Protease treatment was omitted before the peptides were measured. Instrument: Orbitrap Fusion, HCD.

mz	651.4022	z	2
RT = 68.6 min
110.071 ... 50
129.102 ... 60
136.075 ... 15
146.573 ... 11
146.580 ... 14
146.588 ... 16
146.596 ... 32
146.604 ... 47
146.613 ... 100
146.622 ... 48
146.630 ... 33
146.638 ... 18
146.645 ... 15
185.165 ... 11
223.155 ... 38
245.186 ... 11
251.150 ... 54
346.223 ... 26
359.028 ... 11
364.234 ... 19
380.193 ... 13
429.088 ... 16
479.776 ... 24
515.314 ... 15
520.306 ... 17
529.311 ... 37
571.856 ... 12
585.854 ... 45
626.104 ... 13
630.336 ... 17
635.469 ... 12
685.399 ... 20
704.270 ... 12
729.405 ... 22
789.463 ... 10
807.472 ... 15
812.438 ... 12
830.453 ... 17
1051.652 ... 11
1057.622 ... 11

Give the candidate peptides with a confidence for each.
{"HLIHEVTKVLL": "99%"}

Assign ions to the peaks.
110.071: imm(H) | 223.155: a2 | 245.186: y2 | 251.150: b2 | 346.223: b3-H2O | 364.234: b3 | 380.193: int IHE | 479.776: b8^2 | 520.306: b9-H2O^2 | 529.311: b9^2 | 585.854: b10^2 | 630.336: b5 | 729.405: b6 | 812.438: b7-H2O | 830.453: b7 | 1051.652: y9 | 1057.622: b9

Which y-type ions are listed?
y2 and y9.